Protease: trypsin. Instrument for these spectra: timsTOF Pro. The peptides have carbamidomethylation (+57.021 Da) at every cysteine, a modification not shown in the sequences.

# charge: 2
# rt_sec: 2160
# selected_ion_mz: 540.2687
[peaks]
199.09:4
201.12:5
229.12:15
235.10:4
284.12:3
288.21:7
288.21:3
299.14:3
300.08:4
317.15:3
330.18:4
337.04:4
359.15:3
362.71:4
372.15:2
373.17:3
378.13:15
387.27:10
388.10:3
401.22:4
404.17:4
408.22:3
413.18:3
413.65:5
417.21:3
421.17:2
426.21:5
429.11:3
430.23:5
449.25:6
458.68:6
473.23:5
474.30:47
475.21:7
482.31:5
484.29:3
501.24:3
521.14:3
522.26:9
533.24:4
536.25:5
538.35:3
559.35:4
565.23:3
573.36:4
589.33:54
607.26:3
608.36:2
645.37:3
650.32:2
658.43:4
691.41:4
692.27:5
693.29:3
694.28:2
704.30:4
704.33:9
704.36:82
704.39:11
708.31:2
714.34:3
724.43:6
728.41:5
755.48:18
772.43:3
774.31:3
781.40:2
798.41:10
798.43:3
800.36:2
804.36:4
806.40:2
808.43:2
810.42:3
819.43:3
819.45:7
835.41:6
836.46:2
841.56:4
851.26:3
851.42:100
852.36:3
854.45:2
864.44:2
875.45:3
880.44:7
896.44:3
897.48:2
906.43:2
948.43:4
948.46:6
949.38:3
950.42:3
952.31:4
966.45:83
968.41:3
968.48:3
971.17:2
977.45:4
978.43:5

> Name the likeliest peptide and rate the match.
LDFDDSVLR
How sure: 0.99

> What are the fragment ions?
201.12 a2; 229.12 b2; 288.21 y2; 378.13 internal DFD; 387.27 y3; 417.21 y7-H2O^2; 426.21 y7^2; 474.30 y4; 475.21 y8-NH3^2; 589.33 y5; 704.36 y6; 851.42 y7; 948.43 y8-H2O; 966.45 y8

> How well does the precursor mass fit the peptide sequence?
The computed m/z is 540.2720; the error is therefore -6.1 ppm.